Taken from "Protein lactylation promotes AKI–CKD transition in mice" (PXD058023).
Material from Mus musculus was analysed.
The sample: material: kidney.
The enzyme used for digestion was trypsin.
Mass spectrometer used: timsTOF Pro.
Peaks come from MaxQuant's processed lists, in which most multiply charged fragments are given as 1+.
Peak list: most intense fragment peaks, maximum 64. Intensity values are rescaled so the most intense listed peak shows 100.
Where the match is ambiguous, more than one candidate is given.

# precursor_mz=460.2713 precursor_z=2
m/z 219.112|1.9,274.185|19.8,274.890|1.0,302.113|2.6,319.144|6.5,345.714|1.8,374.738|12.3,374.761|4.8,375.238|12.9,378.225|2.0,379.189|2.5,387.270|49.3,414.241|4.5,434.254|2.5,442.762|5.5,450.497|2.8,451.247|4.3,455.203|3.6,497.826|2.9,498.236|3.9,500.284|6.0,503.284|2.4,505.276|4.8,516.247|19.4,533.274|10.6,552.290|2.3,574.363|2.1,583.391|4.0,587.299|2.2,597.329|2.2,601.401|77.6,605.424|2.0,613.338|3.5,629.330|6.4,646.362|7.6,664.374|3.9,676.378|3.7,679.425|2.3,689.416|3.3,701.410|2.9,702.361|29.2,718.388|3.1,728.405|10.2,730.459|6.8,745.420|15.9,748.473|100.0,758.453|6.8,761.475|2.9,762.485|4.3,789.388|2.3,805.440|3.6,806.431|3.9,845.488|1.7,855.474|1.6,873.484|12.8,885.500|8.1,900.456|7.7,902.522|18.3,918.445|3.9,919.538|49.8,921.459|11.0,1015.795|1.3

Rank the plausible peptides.
GNFK[+86.0368]LVR
Reliability: good, 90%
Close rivals: n/a

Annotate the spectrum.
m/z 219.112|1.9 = ?,274.185|19.8 = y2,274.890|1.0 = ?,302.113|2.6 = b3-NH3,319.144|6.5 = b3,345.714|1.8 = ?,374.738|12.3 = y5^2+,374.761|4.8 = ?,375.238|12.9 = ?,378.225|2.0 = ?,379.189|2.5 = ?,387.270|49.3 = y3,414.241|4.5 = ?,434.254|2.5 = ?,442.762|5.5 = ?,450.497|2.8 = ?,451.247|4.3 = ?,455.203|3.6 = ?,497.826|2.9 = ?,498.236|3.9 = ?,500.284|6.0 = ?,503.284|2.4 = ?,505.276|4.8 = a4,516.247|19.4 = b4-NH3,533.274|10.6 = b4,552.290|2.3 = ?,574.363|2.1 = ?,583.391|4.0 = y4-H2O,587.299|2.2 = ?,597.329|2.2 = ?,601.401|77.6 = y4,605.424|2.0 = ?,613.338|3.5 = ?,629.330|6.4 = b5-NH3,646.362|7.6 = b5,664.374|3.9 = ?,676.378|3.7 = ?,679.425|2.3 = ?,689.416|3.3 = ?,701.410|2.9 = ?,702.361|29.2 = ?,718.388|3.1 = ?,728.405|10.2 = b6-NH3,730.459|6.8 = ?,745.420|15.9 = b6,748.473|100.0 = y5,758.453|6.8 = ?,761.475|2.9 = ?,762.485|4.3 = ?,789.388|2.3 = ?,805.440|3.6 = ?,806.431|3.9 = ?,845.488|1.7 = y6-NH3,855.474|1.6 = ?,873.484|12.8 = ?,885.500|8.1 = ?,900.456|7.7 = ?,902.522|18.3 = ?,918.445|3.9 = ?,919.538|49.8 = prec,921.459|11.0 = ?,1015.795|1.3 = ?

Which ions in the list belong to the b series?
b3, b4, b5 and b6.

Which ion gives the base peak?
m/z 748.473 is due to y5, that is, the last 5 residues (FKLVR), charge 1+.

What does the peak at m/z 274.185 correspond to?
The ion at m/z 274.185 is y2, corresponding to the last 2 residues (VR), charge 1+.

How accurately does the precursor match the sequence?
Compared with the calculated m/z (460.2716), the error amounts to -0.7 ppm.